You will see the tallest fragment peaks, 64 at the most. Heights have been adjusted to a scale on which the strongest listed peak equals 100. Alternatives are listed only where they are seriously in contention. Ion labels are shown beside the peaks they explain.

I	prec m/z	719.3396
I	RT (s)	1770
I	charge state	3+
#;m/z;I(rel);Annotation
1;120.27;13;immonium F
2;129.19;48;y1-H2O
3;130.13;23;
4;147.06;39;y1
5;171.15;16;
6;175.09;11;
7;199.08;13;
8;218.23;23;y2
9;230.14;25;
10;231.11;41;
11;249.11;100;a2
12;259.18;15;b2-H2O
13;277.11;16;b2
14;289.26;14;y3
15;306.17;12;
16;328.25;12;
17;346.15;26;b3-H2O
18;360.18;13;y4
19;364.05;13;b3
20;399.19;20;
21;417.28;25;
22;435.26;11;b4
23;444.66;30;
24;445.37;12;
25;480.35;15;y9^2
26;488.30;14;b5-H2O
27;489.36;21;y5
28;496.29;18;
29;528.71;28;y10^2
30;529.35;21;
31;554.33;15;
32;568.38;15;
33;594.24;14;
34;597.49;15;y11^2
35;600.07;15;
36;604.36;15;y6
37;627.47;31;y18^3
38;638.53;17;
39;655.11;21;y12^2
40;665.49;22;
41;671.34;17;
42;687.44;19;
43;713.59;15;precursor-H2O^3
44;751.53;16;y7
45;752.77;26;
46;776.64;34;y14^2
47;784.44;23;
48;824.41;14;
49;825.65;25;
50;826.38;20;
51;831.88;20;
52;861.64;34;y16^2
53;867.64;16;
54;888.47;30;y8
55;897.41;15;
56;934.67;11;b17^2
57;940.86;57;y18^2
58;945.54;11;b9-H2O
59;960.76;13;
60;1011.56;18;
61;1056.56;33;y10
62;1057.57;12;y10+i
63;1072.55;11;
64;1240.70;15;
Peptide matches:
1) EFSAAVKDDHPAHFDEAAAK (high)
Modifications: none
Calculated mass: 2154.9970 Da
Mass error: -0.0 ppm
Intensity explained: 54%
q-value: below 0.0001
From protein: UPF0336 protein MSMEG_0948 (MSMEG_0948, A0QR13)
Organism: Mycolicibacterium smegmatis
Precursor neutral mass: 2154.997 Da
Residues the ladder does not order: E1-F2, A5-V6, K7-D8

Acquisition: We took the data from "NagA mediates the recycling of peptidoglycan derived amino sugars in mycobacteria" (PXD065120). Sample organism: Mycolicibacterium smegmatis. Recorded for this sample: material: whole cells; medium: Middlebrook 7H9; time: mid-exponential phase (OD600 0.8); genotype: wild type. Peptides were produced with trypsin as the protease. Recorded on Orbitrap Fusion. The fragment scans are low resolution (about ±0.5 m/z).